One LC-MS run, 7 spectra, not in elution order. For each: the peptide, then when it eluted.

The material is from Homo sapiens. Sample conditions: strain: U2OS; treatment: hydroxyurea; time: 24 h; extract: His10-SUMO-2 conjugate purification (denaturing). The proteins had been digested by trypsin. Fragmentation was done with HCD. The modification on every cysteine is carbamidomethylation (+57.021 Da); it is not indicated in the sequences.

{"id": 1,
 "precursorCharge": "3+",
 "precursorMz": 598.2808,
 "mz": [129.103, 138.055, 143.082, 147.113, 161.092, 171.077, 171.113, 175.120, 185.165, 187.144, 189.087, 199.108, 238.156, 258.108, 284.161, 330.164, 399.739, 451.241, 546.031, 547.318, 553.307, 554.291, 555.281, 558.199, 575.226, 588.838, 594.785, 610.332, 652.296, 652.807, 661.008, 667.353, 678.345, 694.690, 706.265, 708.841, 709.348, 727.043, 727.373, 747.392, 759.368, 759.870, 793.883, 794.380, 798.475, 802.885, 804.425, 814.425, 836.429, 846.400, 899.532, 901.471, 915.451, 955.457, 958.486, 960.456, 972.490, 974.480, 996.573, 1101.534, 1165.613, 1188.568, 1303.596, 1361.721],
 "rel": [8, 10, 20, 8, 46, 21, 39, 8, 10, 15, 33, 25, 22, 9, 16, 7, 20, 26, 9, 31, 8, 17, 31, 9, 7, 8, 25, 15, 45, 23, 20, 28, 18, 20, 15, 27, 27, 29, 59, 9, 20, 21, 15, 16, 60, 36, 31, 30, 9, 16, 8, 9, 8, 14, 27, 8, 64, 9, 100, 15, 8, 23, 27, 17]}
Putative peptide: TSSTLDSEGTFNSYRK
Probability correct: 90%
Assignments: y1 +K 147.113, y4 +SYR 553.307, y5 +N 667.353, y6 +F 814.425, y8 +GT 972.490, y9 +E 1101.534, y10 +S 1188.568, y10++ 594.785, y11 +D 1303.596, y11++ 652.296, y12++ +L 708.841, y13++ +T 759.368, y14++ +S 802.885, y15++ +S 846.400, b2 +TS 189.087, y1-H2O 129.103, y8-NH3 955.457, y14-H2O++ 793.883, y14-NH3++ 794.380, b2-H2O 171.077, b3-H2O 258.108, a2 161.092, int(TLD) 330.164, y12++ M+1 709.348, y13++ M+1 759.870
Retention time: 36.5 min

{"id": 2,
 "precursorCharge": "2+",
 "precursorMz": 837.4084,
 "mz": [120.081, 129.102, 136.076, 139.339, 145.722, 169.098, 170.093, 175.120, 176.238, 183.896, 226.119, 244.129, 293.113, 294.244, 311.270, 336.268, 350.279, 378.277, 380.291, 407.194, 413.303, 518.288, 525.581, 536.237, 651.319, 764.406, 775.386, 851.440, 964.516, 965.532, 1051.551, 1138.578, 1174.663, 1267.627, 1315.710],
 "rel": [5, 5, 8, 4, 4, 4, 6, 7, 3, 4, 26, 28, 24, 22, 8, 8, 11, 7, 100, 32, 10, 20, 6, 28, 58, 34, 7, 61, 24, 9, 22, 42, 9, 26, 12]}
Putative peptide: (+43.01)-SIYESSLSIGNFASR
Probability correct: 99%
Assignments: y1 +R 175.120, y6 651.319, y7 +I 764.406, y8 +S 851.440, y9 +L 964.516, y10 +S 1051.551, y11 +S 1138.578, y12 +E 1267.627, b2 +(+43.01)-SI 244.129, b3 +Y 407.194, b4 +E 536.237, b2-H2O 226.119, int(YE) 293.113, immonium F 120.081, immonium Y 136.076
Retention time: 76.1 min

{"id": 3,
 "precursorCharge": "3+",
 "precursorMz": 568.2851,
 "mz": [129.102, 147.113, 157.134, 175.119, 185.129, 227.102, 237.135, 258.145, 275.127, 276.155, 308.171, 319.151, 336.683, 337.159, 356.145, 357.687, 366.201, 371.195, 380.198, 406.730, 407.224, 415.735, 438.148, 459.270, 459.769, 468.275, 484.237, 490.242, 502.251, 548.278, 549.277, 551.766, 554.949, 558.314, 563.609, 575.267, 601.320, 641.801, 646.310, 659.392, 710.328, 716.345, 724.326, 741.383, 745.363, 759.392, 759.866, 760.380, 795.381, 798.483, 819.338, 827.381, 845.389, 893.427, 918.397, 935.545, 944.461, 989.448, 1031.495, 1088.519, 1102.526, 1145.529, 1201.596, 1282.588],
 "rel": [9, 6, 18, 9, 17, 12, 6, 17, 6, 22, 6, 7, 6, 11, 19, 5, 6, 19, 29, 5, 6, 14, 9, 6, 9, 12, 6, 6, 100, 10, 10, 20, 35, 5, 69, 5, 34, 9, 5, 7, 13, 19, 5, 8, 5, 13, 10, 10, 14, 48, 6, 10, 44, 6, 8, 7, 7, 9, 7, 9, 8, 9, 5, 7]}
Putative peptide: IAVHHNSVEDVPEEK
Probability correct: 99%
Assignments: y1 +K 147.113, y2 +E 276.155, y4 +PE 502.251, y5 +V 601.320, y6 +D 716.345, y7 +E 845.389, y8 +V 944.461, y9 +S 1031.495, y10 +N 1145.529, y11 +H 1282.588, y11++ 641.801, y12++ +H 710.328, y13++ +V 759.866, y14++ +A 795.381, b2 +IA 185.129, b5 +VHH 558.314, b6++ +N 336.683, b7 +S 759.392, b7++ 380.198, b10 +VED 1102.526, b10++ 551.766, b11 +V 1201.596, y1-H2O 129.102, y2-H2O 258.145, y4-H2O 484.237, y7-H2O 827.381, b7-H2O 741.383, b7-H2O++ 371.195, a2 157.134, int(PE) 227.102, int(VH) 237.135, int(HH) 275.127, int(AVH) 308.171, int(PEE) 356.145
Retention time: 26.5 min

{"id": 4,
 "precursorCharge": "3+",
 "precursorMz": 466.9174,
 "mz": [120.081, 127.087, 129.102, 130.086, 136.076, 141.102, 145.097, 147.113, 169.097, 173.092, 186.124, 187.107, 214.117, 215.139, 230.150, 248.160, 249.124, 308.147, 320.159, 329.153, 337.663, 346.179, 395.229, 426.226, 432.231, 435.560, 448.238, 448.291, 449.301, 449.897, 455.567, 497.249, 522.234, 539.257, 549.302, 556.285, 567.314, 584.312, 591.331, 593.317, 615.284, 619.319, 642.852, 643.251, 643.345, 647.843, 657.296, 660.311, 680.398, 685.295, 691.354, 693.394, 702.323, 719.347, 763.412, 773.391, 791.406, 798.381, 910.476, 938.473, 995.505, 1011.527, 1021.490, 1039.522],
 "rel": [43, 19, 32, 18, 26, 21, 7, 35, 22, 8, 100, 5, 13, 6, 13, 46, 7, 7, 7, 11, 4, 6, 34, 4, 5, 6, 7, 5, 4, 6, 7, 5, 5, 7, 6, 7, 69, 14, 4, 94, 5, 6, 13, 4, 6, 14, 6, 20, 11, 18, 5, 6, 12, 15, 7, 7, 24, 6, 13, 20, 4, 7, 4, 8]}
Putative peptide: NVGREYLTAFTK
Probability correct: 99%
Assignments: y1 +K 147.113, y2 +T 248.160, y3 +F 395.229, y5 +TA 567.314, y6 +L 680.398, y10++ 593.317, y11++ +V 642.852, b2 +NV 214.117, b5 +GRE 556.285, b6 +Y 719.347, y1-H2O 129.102, y1-NH3 130.086, y2-H2O 230.150, y5-H2O 549.302, y10-H2O++ 584.312, b5-NH3 539.257, b6-NH3 702.323, a2 186.124, a6 691.354, int(TA-CO) 145.097, int(TA) 173.092, int(LT) 215.139, int(FT) 249.124, int(TAF) 320.159, immonium F 120.081, immonium Y 136.076
Retention time: 48.4 min

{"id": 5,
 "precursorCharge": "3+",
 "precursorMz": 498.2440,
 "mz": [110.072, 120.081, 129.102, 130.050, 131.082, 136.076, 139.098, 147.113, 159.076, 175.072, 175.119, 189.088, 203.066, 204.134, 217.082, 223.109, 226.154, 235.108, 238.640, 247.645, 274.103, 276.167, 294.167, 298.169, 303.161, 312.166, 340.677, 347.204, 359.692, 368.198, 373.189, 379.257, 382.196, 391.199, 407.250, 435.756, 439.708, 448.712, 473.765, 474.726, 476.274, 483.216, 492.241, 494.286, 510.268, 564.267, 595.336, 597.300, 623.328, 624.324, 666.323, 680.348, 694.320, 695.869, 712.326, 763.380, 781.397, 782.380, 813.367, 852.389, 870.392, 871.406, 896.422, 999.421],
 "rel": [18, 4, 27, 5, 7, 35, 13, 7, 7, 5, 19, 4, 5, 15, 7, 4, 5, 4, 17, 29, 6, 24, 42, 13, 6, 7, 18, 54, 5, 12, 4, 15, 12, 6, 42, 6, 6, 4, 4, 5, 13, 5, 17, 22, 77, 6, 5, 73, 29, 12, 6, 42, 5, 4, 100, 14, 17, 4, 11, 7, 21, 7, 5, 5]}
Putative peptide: RHLSEGTN(+0.98)SYATR
Probability correct: 99%
Assignments: y1 +R 175.119, y2 +T 276.167, y3 +A 347.204, y4 +Y 510.268, y5 +S 597.300, y6 +N(+0.98) 712.326, y7 +T 813.367, y8 +G 870.392, b2 +RH 294.167, b3 +L 407.250, b4 +S 494.286, b4++ 247.645, b5 +E 623.328, b5++ 312.166, b6 +G 680.348, b6++ 340.677, b7 +T 781.397, b7++ 391.199, b8 +N(+0.98) 896.422, b8++ 448.712, y6-H2O 694.320, y8-H2O 852.389, b4-H2O 476.274, b4-H2O++ 238.640, b5-H2O++ 303.161, b7-H2O 763.380, b7-H2O++ 382.196, b8-H2O++ 439.708, a3 379.257, parent-H2O+++ 492.241, int(GT-CO) 131.082, int(GT) 159.076, int(N(+0.98)S-CO) 175.072, int(SE-CO) 189.088, int(N(+0.98)S) 203.066, int(SE) 217.082, int(YA) 235.108, int(SEG) 274.103, immonium H 110.072, immonium Y 136.076
Retention time: 17.1 min

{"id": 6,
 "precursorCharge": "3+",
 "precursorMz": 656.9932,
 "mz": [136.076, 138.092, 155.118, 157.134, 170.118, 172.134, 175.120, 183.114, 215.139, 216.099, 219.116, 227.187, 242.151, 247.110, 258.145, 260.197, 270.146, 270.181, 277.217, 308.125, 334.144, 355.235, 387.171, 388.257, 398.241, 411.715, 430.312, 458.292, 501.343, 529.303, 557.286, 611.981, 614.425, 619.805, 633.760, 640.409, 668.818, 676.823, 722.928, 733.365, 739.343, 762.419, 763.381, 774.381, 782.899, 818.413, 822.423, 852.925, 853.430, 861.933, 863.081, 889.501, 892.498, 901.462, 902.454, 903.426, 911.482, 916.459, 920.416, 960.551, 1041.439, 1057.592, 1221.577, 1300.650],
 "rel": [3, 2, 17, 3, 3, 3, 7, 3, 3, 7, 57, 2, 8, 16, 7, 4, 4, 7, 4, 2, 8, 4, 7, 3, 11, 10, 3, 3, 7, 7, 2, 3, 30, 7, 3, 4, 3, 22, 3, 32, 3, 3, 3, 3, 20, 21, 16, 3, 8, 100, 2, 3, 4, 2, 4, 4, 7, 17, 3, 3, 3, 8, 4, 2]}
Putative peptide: M(+15.99)VSAVLNGMLDQSFRER
Probability correct: 99%
Assignments: y1 +R 175.120, y6 822.423, y6++ 411.715, y10++ 619.805, y11++ +N 676.823, y12++ +L 733.365, y13++ +V 782.899, y14++ +A 818.413, y15++ +S 861.933, b2 +M(+15.99)V 247.110, b3 +S 334.144, y7-NH3 920.416, y10-NH3 1221.577, y13-NH3++ 774.381, y15-H2O++ 852.925, y15-NH3++ 853.430, y16-H2O++ 902.454, b2-CH4SO 183.114, b3-CH4SO 270.146, b4-H2O 387.171, a2 219.116, int(QS) 216.099, int(VSA) 258.145, int(AVLN) 398.241
Retention time: 64.0 min

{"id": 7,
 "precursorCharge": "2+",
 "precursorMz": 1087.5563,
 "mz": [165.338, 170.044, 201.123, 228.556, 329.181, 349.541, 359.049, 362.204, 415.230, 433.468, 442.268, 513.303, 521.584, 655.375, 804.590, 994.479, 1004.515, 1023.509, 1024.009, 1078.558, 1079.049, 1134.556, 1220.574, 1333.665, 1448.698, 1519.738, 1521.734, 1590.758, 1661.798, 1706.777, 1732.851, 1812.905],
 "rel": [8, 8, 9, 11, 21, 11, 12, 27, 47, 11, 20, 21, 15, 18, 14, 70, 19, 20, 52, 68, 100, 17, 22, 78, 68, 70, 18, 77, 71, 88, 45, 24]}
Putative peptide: SLQLAAAADLSENKREDGSAK
Probability correct: 99%
Assignments: y4 362.204, y9 1004.515, y11 +SE 1220.574, y12 +L 1333.665, y13 +D 1448.698, y14 +A 1519.738, y15 +A 1590.758, y16 +A 1661.798, y17 +A 1732.851, b2 +SL 201.123, b3 +Q 329.181, b4 +L 442.268, b5 +A 513.303, b7 +AA 655.375, b17 1812.905, parent-H2O++ 1078.558, parent-NH3++ 1079.049
Retention time: 42.1 min